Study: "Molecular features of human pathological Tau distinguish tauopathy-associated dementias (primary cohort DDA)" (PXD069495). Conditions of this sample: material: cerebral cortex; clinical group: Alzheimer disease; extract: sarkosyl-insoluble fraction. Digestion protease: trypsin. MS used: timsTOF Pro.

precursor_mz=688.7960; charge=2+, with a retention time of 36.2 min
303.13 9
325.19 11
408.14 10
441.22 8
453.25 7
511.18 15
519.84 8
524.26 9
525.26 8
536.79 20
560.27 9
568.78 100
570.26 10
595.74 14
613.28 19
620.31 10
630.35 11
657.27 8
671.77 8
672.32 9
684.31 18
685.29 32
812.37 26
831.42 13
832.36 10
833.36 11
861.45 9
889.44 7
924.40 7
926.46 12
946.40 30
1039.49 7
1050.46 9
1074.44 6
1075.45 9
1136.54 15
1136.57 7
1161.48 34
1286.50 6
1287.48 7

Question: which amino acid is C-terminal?
Lysine (K).

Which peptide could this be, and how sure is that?
1. TNSQNFDEYMK (prob. 99%)

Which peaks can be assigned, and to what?
| m/z | ion |
|---|---|
| 303.13 | b(3) |
| 441.22 | y(3) |
| 570.26 | y(4) |
| 685.29 | y(5) |
| 832.36 | y(6) |
| 833.36 | y(6) iso1 |
| 946.40 | y(7) |
| 1074.44 | y(8) |
| 1161.48 | y(9) |

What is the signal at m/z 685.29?
Ion y(5) is the peak at m/z 685.29: the last 5 residues (DEYMK), charge 1+.

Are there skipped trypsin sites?
The peptide contains none.

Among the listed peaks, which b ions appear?
b3.